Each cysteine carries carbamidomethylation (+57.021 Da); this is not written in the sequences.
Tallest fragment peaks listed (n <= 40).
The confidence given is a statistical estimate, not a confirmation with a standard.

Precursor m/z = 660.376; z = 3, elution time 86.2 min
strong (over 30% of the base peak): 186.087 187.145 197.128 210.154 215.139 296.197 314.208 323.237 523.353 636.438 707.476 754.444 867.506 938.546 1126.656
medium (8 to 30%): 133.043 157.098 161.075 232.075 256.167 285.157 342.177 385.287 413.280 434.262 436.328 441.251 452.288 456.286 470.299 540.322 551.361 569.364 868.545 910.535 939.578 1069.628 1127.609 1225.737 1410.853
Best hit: ITVVGVGQVGMACAISILGK(+6.02)
Reliability: 0.99
Mods: a heavy SILAC label on K20
Molecular formula: C80[13C]6H153N23O25S2
Monoisotopic mass: 1978.1051 Da
Share of listed intensity explained: 78%
Bonds covered: 15 of 19
Source protein: L-lactate dehydrogenase B chain (LDHB, P07195)
Protein's organism: Homo sapiens
Measured neutral mass: 1978.106 Da
Fragment assignments: 133.043 is imm C(cam) | 157.098 is VG internal | 186.087 is GQ internal | 187.145 is a2 | 197.128 is b2-18 | 210.154 is y2 | 215.139 is b2 | 232.075 is AC internal | 256.167 is VVG internal | 285.157 is VGQ internal | 296.197 is b3-18 | 314.208 is b3 | 323.237 is y3 | 342.177 is GVGQ internal | 385.287 is a4 | 413.280 is b4 | 434.262 is y8^2+ | 436.328 is y4 | 452.288 is b5-18 | 470.299 is b5 | 523.353 is y5 | 551.361 is b6-18 | 569.364 is b6 | 636.438 is y6 | 707.476 is y7 | 754.444 is b8 | 867.506 is y8 | 910.535 is b10 | 938.546 is y9

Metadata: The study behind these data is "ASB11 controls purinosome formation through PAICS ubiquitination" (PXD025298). Sample origin: Homo sapiens. Recorded for this sample: material: kidney cells; treatment: proteasome inhibitor MG132; dose: 1 mM; time: 16 hours; medium: SILAC DMEM with 10% dialyzed fetal bovine serum; extract: K-ε-GG ubiquitin remnant peptide enrichment; method: SILAC (heavy Arg10/Lys6 vs light), Orbitrap Elite; silac mix: ASB11 overexpression (heavy) vs empty vector (light). For digestion, trypsin was used. Fragmentation type: HCD.